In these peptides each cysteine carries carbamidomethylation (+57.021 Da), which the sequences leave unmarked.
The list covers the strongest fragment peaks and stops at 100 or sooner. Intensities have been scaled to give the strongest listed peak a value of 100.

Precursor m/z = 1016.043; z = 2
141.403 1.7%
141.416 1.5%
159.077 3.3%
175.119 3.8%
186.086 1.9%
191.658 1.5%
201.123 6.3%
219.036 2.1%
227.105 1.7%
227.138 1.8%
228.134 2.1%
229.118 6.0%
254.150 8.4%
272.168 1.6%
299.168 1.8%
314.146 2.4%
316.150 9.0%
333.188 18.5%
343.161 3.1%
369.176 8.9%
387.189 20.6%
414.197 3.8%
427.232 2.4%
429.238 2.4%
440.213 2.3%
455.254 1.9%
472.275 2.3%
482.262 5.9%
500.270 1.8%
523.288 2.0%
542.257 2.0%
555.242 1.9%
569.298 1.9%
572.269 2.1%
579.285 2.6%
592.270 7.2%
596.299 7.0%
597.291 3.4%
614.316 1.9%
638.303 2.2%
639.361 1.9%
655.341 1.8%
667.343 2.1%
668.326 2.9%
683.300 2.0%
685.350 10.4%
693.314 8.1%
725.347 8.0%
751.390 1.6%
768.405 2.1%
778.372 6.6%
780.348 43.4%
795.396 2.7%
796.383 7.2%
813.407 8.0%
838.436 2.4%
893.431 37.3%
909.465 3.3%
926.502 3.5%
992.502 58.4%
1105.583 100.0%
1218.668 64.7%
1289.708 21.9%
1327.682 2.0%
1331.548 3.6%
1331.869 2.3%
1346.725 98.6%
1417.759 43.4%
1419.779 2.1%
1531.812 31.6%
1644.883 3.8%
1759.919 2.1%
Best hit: ASLDLNAGAIIVLSTSGDSAR (prob. 99%)
Modified residues: none | Chemical formula: C85H147N25O32 | Intensity explained: 92% | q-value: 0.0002 | From protein: Pyruvate kinase (BJF96_g1219, A0A2J8CF38) | Taxon: Verticillium dahliae
Marked peaks: 159.077 = b2, 175.119 = y1, 186.086 = internal-NA, 201.123 = internal-SL, 228.134 = internal-LN, 229.118 = internal-LD, 254.150 = b3-H2O, 314.146 = internal-NAGA, 316.150 = internal-SLD, 333.188 = y3, 343.161 = internal-DLN, 369.176 = b4-H2O, 387.189 = b4, 414.197 = internal-DLNA, 429.238 = internal-SLDL, 472.275 = a5, 482.262 = b5-H2O, 500.270 = b5, 592.270 = y6, 596.299 = b6-H2O, 597.291 = b6-NH3, 614.316 = b6, 667.343 = b7-H2O, 668.326 = b7-NH3, 685.350 = b7, 693.314 = y7, 725.347 = b8-NH3, 780.348 = y8, 795.396 = b9-H2O, 796.383 = b9-NH3, 813.407 = b9, 893.431 = y9, 909.465 = b10-NH3, 926.502 = b10, 992.502 = y10, 1105.583 = y11, 1218.668 = y12, 1289.708 = y13, 1346.725 = y14, 1417.759 = y15, 1531.812 = y16, 1644.883 = y17, 1759.919 = y18

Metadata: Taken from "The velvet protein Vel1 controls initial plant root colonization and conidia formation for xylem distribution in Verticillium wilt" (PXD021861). The material is from Verticillium dahliae JR2. Recorded for this sample: strain: JR2; material: mycelium; medium: potato dextrose medium; time: 72 h growth; extract: GFP-Trap affinity pull-down. Peptides were produced with trypsin as the protease. These spectra were measured on Q Exactive HF. Fragment m/z values are singly charged equivalents where a charge could be assigned, and as recorded otherwise.